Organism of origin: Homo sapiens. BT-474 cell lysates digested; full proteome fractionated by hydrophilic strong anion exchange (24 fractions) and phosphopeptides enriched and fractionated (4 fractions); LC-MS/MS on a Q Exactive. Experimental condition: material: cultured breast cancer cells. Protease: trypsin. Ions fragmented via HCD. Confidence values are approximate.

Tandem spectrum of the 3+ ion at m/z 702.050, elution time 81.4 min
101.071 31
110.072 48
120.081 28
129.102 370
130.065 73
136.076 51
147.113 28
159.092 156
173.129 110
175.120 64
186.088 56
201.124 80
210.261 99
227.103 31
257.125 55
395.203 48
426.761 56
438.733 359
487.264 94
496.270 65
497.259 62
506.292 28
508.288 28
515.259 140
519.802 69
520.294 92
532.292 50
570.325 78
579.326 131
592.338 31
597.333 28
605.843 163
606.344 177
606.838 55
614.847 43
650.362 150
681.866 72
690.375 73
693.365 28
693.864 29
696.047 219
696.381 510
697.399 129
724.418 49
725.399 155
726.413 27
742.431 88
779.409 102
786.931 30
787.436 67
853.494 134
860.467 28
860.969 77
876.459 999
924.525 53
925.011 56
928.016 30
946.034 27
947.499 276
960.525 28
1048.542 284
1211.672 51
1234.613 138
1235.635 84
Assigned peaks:
101.071 → a1+
120.081 → imm(F)
136.076 → imm(Y)
159.092 → imm(W)
175.120 → y1+
186.088 → b2+
227.103 → int. PE
257.125 → b3+
395.203 → y3+
426.761 → b8-H2O++
438.733 → y8++
487.264 → int. KWTA
508.288 → y4+
515.259 → b5-NH3+
519.802 → b9-H2O++
520.294 → b9-NH3++
532.292 → b5+
570.325 → b10-H2O++
579.326 → y5+
605.843 → b11-H2O++
606.344 → b11-NH3++
614.847 → b11++
650.362 → y6+
681.866 → y12++
696.047 → precursor-H2O+++
696.381 → precursor-NH3+++
724.418 → b7-H2O+
725.399 → b7-NH3+
742.431 → b7+
779.409 → y7+
786.931 → y14++
853.494 → b8-NH3+
860.467 → y15++
876.459 → y8+
924.525 → y16++
928.016 → b17-H2O++
947.499 → y9+
1048.542 → y10+
1211.672 → b11-NH3+
1234.613 → y11+
Candidates: {"QGAKFPIKWTAPEAALYGR": "secure"}
Mods: none; Molecular formula: C99H150N26O25; Calculated mass: 2103.1265 Da; Explained intensity: 76%; Measured neutral mass: 2103.128 Da; Residues whose order the peaks leave open: Q1-G2, P6-I7, Y17-G18